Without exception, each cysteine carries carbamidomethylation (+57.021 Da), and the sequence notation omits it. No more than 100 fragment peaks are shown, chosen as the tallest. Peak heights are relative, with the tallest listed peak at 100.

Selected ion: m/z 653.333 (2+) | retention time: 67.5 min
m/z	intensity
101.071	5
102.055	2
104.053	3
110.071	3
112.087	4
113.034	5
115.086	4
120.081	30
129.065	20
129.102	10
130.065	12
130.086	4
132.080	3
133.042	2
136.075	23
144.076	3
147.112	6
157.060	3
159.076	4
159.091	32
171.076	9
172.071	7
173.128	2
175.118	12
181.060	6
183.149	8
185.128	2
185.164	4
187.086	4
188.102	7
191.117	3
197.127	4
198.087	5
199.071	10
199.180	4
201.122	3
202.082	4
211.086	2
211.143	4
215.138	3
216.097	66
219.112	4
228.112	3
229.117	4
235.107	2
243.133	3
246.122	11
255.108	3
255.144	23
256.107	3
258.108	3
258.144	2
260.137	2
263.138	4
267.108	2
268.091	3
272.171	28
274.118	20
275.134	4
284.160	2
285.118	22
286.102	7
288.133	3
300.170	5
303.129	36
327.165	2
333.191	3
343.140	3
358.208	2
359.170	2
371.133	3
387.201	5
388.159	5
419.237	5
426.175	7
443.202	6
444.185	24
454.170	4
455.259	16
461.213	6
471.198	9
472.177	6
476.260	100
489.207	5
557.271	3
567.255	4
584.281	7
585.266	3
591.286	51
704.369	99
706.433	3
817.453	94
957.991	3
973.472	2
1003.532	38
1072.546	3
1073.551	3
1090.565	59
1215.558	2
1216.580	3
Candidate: TNSWLLDGFPR 99%
Modified residues: none
Calculated mass: 1304.6513 Da
Explained intensity: 73%
Bond coverage: 9 of 10
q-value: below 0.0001
Measured neutral mass: 1304.651 Da
Residues the ladder does not order: T1-N2
Assigned peaks: 175.118 y1+ | 272.171 y2+ | 419.237 y3+ | 476.260 y4+ | 591.286 y5+ | 704.369 y6+ | 817.453 y7+ | 1003.532 y8+ | 1090.565 y9+ | 216.097 b2+ | 303.129 b3+ | 489.207 b4+ | 255.144 y2-NH3+ | 1072.546 y9-H2O+ | 198.087 b2-H2O+ | 199.071 b2-NH3+ | 285.118 b3-H2O+ | 286.102 b3-NH3+ | 471.198 b4-H2O+ | 472.177 b4-NH3+ | 584.281 b5-H2O+ | 585.266 b5-NH3+ | 188.102 a2+ | 275.134 a3+ | 461.213 a4+ | 201.122 LD-CO internal | 202.082 NS internal | 229.117 LD internal | 246.122 SW-CO internal | 256.107 SW-H2O internal | 274.118 SW internal | 300.170 WL internal | 387.201 SWL internal | 388.159 NSW internal | 112.087 Imm-R-NH3 | 120.081 Imm-F | 159.091 Imm-W | 1073.551 y9-H2O+ isotope

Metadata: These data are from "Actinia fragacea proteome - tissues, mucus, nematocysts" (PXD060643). The material is from Actinia fragacea. Sample conditions: material: nematocysts; extract: SDT buffer protein extract, trypsin digest. The protease used was trypsin. Note that the instrument was Q Exactive HF.